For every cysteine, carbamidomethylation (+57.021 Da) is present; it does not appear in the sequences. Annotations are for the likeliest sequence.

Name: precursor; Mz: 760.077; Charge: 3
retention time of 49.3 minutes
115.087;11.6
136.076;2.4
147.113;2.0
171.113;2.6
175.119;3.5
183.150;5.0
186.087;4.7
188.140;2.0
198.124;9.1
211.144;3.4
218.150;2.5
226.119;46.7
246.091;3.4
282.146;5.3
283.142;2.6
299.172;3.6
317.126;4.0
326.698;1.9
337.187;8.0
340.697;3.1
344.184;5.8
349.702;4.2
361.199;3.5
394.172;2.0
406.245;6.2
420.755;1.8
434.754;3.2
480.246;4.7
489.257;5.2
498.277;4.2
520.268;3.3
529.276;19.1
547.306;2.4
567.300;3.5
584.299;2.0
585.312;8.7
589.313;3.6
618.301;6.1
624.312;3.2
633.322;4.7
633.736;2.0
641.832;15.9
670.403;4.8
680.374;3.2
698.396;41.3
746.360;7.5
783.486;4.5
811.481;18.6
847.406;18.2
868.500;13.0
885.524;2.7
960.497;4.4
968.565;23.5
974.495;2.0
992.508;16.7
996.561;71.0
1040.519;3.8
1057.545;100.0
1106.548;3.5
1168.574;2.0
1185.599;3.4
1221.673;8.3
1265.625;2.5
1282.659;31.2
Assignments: 175.119 = y1, 361.199 = y2, 489.257 = y3, 618.301 = y4, 746.360 = y5, 847.406 = y6, 960.497 = y7, 1057.545 = y8, 529.276 = y8^2, 1185.599 = y9, 1282.659 = y10, 641.832 = y10^2, 498.277 = b5, 585.312 = b6, 698.396 = b7, 349.702 = b7^2, 811.481 = b8, 406.245 = b8^2, 868.500 = b9, 434.754 = b9^2, 996.561 = b10, 547.306 = b11^2, 1221.673 = b12, 1040.519 = y8-NH3, 520.268 = y8-H2O^2, 1168.574 = y9-NH3, 584.299 = y9-H2O^2, 1265.625 = y10-NH3, 633.322 = y10-NH3^2, 567.300 = b6-H2O, 340.697 = b7-H2O^2, 670.403 = a7, 783.486 = a8, 968.565 = a10, 171.113 = int. LG, 183.150 = int. PL-CO, 186.087 = int. QG, 198.124 = int. QP-CO, 211.144 = int. PL, 226.119 = int. QP, 283.142 = int. GQP, 299.172 = int. LGQ
Match: RQGGVSLLGQPQPLTQEQWR (0.99)
Modifications: none | Elemental formula: C99H160N32O30 | Theoretical neutral mass: 2277.1978 Da | Matched intensity: 85% | Organism: Homo sapiens | Neutral mass: 2277.209 Da | Order taken from the database: R1-V5

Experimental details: Sample origin: Homo sapiens. The peptide ions were fragmented by HCD.